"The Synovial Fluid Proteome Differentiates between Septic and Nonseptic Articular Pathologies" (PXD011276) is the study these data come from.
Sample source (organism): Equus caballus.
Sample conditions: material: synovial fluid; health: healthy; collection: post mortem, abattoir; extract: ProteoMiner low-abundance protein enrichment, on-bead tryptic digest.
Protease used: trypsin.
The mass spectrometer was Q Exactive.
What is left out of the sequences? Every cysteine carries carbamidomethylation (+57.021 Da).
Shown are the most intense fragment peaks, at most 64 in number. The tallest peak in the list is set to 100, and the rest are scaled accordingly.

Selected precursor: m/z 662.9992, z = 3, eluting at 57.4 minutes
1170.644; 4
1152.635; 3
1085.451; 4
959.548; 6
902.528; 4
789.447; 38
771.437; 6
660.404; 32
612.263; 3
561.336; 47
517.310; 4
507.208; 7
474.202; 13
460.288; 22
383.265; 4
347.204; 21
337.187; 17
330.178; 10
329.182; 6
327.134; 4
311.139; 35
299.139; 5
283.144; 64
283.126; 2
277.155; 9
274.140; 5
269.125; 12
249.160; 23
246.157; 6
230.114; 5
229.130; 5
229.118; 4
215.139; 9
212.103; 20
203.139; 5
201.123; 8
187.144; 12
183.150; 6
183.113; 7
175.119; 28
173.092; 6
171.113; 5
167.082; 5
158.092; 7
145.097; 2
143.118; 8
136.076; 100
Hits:
* FYYIDDPNGLEVTITAR, 99%
Molecular formula: C91H135N21O29 | Theoretical neutral mass: 1985.9735 Da | Error: +1.2 ppm | Cleavages seen: 12 of 16 | Protein: Complement C3 (C3, A0A9L0RG95) | Order not fixed by the main ion series: F1-Y2, I4-D6, P7-N8
Assignments:
175.119	y1
246.157	y2
347.204	y3
460.288	y4
561.336	y5
660.404	y6
789.447	y7
902.528	y8
959.548	y9
1170.644	y11
311.139	b2
474.202	b3
1085.451	b9
158.092	y1-NH3
229.130	y2-NH3
330.178	y3-NH3
771.437	y7-H2O
1152.635	y11-H2O
283.144	a2
143.118	GL-CO internal
145.097	TA-CO internal
171.113	GL internal
173.092	TA internal
183.113	VT-H2O internal
187.144	TI-CO internal
201.123	VT internal
212.103	PN internal
215.139	TI internal
229.118	ID internal
249.160	YI-CO internal
269.125	PNG internal
277.155	YI internal
299.139	YY-CO internal
327.134	YY internal
507.208	YIDD internal
136.076	imm(Y)